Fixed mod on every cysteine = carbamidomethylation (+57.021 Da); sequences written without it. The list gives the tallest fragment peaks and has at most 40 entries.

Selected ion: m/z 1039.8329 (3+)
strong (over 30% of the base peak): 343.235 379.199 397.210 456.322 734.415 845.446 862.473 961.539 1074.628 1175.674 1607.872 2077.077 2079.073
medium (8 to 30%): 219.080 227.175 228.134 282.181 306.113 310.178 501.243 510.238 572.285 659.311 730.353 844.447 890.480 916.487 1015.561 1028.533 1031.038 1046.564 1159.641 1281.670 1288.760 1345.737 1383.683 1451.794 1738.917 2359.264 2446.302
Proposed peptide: (pyro)-QVVSMSGDGGFSMLMGDFLTLVQYDLPVK (highly likely)
Modifications: cyclisation to pyroglutamate on the N-terminus | Molecular formula: C140H217N31O43S3 | Calculated mass: 3116.4909 Da | Precursor error: -4.5 ppm | Share of listed intensity explained: 65% | Bond coverage: 12 of 28 | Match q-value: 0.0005 | From protein: Pyruvate dehydrogenase (Ubiquinone) (poxB, A0ABY3YVT6) | Position in protein: 430-458 | Organism: Streptomyces rimosus | Measured neutral mass: 3116.477 Da | Order not fixed by the main ion series: Q1-V3, M5-L14, G16-F18, Y24-D25, P27-K29
Fragment assignments: [(343.235, "y3"), (456.322, "y4"), (734.415, "y6"), (862.473, "y7"), (961.539, "y8"), (1074.628, "y9"), (1175.674, "y10"), (1288.760, "y11"), (1607.872, "y14"), (1738.917, "y15"), (310.178, "b3"), (397.210, "b4"), (845.446, "y7-17"), (379.199, "b4-18"), (510.238, "b5-18"), (282.181, "a3"), (219.080, "internal SM"), (228.134, "internal VQ"), (306.113, "internal SMS")]

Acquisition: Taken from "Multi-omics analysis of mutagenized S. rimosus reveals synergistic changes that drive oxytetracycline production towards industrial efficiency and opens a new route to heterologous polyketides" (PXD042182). Organism: Streptomyces rimosus subsp. rimosus. Enzymatic digestion was performed using trypsin. The measurements were made on Q Exactive HF. Charge deconvolution was applied to those fragments whose charge was readable.